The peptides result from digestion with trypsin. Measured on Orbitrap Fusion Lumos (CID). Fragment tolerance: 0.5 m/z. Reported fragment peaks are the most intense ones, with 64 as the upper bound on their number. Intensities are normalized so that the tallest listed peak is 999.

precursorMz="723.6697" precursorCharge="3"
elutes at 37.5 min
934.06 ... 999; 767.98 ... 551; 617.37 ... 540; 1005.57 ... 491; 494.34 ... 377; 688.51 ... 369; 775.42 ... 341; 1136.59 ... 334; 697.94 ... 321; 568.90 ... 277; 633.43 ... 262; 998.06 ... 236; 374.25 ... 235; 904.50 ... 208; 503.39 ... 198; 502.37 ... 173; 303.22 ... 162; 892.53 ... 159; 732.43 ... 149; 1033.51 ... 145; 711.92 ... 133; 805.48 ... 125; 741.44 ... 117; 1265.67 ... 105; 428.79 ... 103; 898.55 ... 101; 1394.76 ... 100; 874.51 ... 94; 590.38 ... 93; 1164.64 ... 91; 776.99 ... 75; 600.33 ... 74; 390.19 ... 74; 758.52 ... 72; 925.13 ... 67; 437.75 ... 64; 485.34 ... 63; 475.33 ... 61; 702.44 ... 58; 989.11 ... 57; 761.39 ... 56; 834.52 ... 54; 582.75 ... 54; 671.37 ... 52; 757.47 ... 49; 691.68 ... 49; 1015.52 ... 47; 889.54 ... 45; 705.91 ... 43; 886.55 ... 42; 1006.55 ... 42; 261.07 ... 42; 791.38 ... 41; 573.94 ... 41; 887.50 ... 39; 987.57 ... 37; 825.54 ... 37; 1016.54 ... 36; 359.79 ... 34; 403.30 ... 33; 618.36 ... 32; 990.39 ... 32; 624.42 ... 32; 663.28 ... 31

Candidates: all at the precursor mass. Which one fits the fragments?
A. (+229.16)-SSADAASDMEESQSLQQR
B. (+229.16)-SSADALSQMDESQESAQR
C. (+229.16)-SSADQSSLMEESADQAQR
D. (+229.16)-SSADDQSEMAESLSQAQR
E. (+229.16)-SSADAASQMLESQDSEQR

Candidate C.

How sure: 99%
Peaks accounted for: 934.06 b16^2+, 767.98 b13-H2O^2+, 617.37 y5, 1005.57 b8, 688.51 y6, 775.42 y7, 1136.59 b9, 697.94 b11^2+, 568.90 b9^2+, 633.43 b10^2+, 998.06 b17^2+, 374.25 y3, 904.50 y8, 503.39 b8^2+, 502.37 y4, 303.22 y2, 892.53 b7, 732.43 b12-H2O^2+, 1033.51 y9, 805.48 b6, 741.44 b12^2+, 1265.67 b10, 898.55 b15^2+, 1394.76 b11, 874.51 b7-H2O or y16-H2O^2+, 590.38 b4, 1164.64 y10, 776.99 b13^2+, 600.33 y5-NH3, 925.13 b16-H2O^2+, 485.34 y4-NH3, 475.33 b3, 989.11 b17-H2O^2+, 834.52 b14^2+, 582.75 y10^2+, 671.37 y6-NH3, 757.47 y7-H2O, 1015.52 y9-H2O, 889.54 b15-H2O^2+, 886.55 y8-H2O, 1006.55 b8 iso1, 573.94 y10-H2O^2+, 987.57 b8-H2O, 825.54 b14-H2O^2+, 618.36 y5 iso1, 624.42 b10-H2O^2+